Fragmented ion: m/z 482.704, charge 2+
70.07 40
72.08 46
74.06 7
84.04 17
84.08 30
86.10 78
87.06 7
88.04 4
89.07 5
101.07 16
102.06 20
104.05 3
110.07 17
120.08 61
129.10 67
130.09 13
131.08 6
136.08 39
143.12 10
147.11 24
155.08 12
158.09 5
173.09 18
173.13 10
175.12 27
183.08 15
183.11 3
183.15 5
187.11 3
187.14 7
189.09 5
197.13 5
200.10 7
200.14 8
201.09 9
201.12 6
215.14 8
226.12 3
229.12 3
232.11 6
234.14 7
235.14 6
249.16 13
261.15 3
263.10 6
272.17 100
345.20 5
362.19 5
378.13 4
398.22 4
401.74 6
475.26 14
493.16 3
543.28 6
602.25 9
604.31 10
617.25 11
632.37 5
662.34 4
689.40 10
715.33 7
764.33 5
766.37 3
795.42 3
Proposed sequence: EAFDDDPR
Confidence in the match: high
Modifications: none
Chemical formula: C40H57N11O17
Calculated monoisotopic mass: 963.3934 Da
Intensity explained: 37%
Bonds covered: 4 of 7
Source protein: Cullin-5 (A0A7M7Q9J5)
Position in protein: 351-358
Taxon: Nasonia vitripennis
Residues the ladder does not order: E1-A2
Peak labels: 70.07 Imm-P | 84.04 Imm-E-H2O | 88.04 Imm-D | 102.06 a1 | 120.08 Imm-F | 158.09 y1-NH3 | 173.09 a2 | 175.12 y1 | 183.08 b2-H2O | 201.09 b2 | 272.17 y2 | 378.13 internal FDD | 493.16 internal FDDD | 617.25 y5 | 764.33 y6

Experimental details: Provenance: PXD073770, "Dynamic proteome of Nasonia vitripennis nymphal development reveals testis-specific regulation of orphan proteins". Taxon: Nasonia vitripennis. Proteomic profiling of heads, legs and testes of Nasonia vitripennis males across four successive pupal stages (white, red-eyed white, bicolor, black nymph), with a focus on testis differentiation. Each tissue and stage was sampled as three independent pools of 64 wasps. Protein cleavage by trypsin. The mass spectrometer used for acquisition was Q Exactive HF.